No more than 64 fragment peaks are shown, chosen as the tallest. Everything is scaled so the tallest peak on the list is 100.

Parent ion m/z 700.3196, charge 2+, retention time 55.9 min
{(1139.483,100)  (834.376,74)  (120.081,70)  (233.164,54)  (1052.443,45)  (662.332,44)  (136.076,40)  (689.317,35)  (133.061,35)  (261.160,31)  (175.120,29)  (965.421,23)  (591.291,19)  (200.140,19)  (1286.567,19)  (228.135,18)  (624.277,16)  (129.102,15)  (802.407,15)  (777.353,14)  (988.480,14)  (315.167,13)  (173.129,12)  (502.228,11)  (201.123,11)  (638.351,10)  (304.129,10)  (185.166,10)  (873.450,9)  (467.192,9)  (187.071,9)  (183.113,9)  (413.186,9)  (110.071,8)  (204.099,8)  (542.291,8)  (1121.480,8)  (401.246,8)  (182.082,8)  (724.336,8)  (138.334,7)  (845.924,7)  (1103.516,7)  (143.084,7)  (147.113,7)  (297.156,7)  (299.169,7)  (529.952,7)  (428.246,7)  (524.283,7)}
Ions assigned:
175.12	y_1
591.29	y_5
662.33	y_6
777.35	y_7
834.38	y_8
965.42	y_9
1052.44	y_10
1139.48	y_11
1286.57	y_12
261.16	b_2
1121.48	y_11-H2O
233.16	a_2
187.07	int(DA)
120.08	imm(F)
Possible sequences:
1) IFSSMGDAGEMVR (high)
PTMs: none
Monoisotopic mass: 1398.6272 Da
Backbone bonds with an ion: 9 of 12
Termini: one end was not made by the enzyme

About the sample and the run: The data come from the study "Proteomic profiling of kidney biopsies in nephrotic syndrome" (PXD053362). The material is from Homo sapiens. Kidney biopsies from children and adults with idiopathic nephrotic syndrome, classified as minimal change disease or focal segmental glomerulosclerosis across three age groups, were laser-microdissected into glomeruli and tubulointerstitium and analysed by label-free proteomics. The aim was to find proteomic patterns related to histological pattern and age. The sample: material: laser-microdissected kidney biopsy tissue (FFPE); clinical group: idiopathic nephrotic syndrome. Enzyme: trypsin. Note that the data were acquired on Orbitrap Exploris 480 with HCD fragmentation.